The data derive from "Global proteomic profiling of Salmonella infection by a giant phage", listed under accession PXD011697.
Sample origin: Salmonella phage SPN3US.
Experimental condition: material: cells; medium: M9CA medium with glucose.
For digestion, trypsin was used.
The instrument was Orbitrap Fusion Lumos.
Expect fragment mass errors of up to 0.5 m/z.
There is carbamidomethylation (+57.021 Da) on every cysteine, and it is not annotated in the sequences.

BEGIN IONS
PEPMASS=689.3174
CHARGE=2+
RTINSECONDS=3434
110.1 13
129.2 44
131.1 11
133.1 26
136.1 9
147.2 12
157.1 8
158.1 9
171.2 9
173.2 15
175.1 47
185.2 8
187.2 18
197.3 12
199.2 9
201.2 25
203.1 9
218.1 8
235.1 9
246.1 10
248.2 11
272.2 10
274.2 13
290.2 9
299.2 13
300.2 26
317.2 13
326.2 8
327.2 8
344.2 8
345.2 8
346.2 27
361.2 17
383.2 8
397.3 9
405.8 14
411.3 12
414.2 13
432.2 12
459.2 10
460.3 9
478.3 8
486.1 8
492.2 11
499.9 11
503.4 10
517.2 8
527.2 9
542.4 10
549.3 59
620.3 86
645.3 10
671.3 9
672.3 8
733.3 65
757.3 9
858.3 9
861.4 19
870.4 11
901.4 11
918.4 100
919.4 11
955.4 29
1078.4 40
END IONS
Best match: ADLCGQLAGMADR
Est. probability: 99%
Close rivals: nothing close
Chemical formula: C54H92N18O20S2
Monoisotopic mass: 1376.6177 Da
Mass error: +1.9 ppm
Bonds covered: 11 of 12
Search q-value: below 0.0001
Identified fragments: 157.1: y1-H2O, 158.1: y1-NH3, 175.1: y1, 187.2: b2, 272.2: a3, 290.2: y2, 300.2: b3, 344.2: y3-NH3, 361.2: y3, 432.2: a4, 492.2: y4, 517.2: b5, 549.3: y5, 620.3: y6, 645.3: b6, 733.3: y7, 861.4: y8, 901.4: y9-NH3, 918.4: y9, 919.4: y9 13C, 1078.4: y10